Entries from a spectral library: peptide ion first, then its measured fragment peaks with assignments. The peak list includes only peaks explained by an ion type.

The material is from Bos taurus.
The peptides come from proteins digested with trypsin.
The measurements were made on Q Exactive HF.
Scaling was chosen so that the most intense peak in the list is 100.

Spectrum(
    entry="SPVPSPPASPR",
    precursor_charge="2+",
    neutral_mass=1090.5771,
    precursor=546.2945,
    peakList={
    157.096: (28, "a2+"),
    175.118: (23, "y1+"),
    185.092: (58, "b2+"),
    255.144: (4, "y2-NH3+"),
    266.150: (5, "b3-H2O+"),
    272.170: (24, "y2+"),
    284.160: (24, "b3+"),
    304.161: (7, "y6-NH3++"),
    312.675: (69, "y6++"),
    404.718: (18, "y8++"),
    527.288: (8, "y5+"),
    624.339: (21, "y6+"),
    711.377: (6, "y7+"),
    808.426: (100, "y8+"),
    907.504: (4, "y9+")
}
)
ID confidence: 99%

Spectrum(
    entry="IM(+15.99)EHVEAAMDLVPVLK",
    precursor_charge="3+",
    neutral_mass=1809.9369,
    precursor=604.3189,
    peakList={
    129.102: (11, "y1-H2O+"),
    130.086: (5, "y1-NH3+"),
    147.113: (10, "y1+"),
    185.165: (4, "int LV-CO"),
    197.128: (23, "b2-CH4SO+"),
    201.123: (10, "int VE-CO"),
    213.161: (3, "int LV"),
    228.663: (3, "y4++"),
    229.119: (10, "int VE"),
    242.185: (3, "y2-H2O+"),
    247.075: (13, "int MD"),
    260.196: (25, "y2+"),
    267.108: (3, "int EH"),
    310.212: (18, "int LVP"),
    318.111: (4, "int AMD"),
    328.186: (3, "int DLV"),
    360.157: (5, "int MDL"),
    366.176: (3, "int EHV"),
    378.173: (16, "b6++"),
    409.281: (3, "int LVPV"),
    413.691: (21, "b7++"),
    425.240: (3, "int DLVP"),
    449.208: (8, "b8++"),
    456.317: (100, "y4+"),
    463.230: (3, "b4-CH4SO+"),
    499.229: (3, "a4+"),
    527.226: (11, "b4+"),
    555.386: (25, "y5+"),
    572.241: (9, "b10++"),
    598.302: (5, "a5+"),
    626.296: (10, "b5+"),
    668.469: (20, "y6+"),
    755.336: (12, "b6+"),
    762.374: (4, "b7-CH4SO+"),
    783.496: (41, "y7+"),
    826.372: (26, "b7+"),
    833.409: (7, "b8-CH4SO+"),
    869.415: (4, "a8+"),
    897.410: (41, "b8+"),
    914.530: (13, "y8+"),
    1143.475: (17, "b10+"),
    1256.563: (3, "b11+")
}
)
ID confidence: 99%

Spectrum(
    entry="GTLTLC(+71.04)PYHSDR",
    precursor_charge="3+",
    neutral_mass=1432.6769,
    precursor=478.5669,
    peakList={
    110.071: (8, "H immonium"),
    131.082: (10, "a2+"),
    136.076: (100, "Y immonium"),
    159.077: (13, "b2+"),
    175.119: (12, "y1+"),
    254.150: (7, "b3-H2O+"),
    272.162: (4, "b3+"),
    387.679: (6, "y6++"),
    466.191: (7, "y7-NH3++"),
    474.703: (19, "y7++"),
    514.240: (7, "y4+"),
    581.767: (5, "y9++"),
    774.351: (34, "y6+"),
    948.400: (6, "y7+")
}
)
ID confidence: 99%

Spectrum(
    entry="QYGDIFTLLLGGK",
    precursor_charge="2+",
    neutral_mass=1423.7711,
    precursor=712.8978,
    peakList={
    101.071: (19, "a1+"),
    120.081: (100, "F immonium"),
    129.102: (73, "y1-H2O+"),
    130.086: (21, "y1-NH3+"),
    136.076: (71, "Y immonium"),
    143.118: (20, "int LG-CO"),
    147.113: (37, "y1+"),
    171.113: (17, "int LG"),
    186.124: (11, "y2-H2O+"),
    187.108: (11, "y2-NH3+"),
    197.129: (16, "int TL-H2O"),
    204.135: (15, "y2+"),
    215.138: (11, "int TL"),
    228.135: (15, "int LGG"),
    261.156: (59, "y3+"),
    264.134: (34, "a2+"),
    274.119: (12, "b2-H2O+"),
    275.101: (22, "b2-NH3+"),
    374.240: (36, "y4+"),
    446.168: (21, "b4-H2O+"),
    447.150: (43, "b4-NH3+"),
    487.327: (24, "y5+"),
    560.239: (14, "b5-NH3+"),
    600.409: (14, "y6+"),
    701.455: (28, "y7+"),
    703.890: (60, "parent-H2O++"),
    848.526: (58, "y8+"),
    961.605: (19, "y9+"),
    1033.532: (10, "b9-H2O+"),
    1133.664: (26, "y11+")
}
)
ID confidence: 90%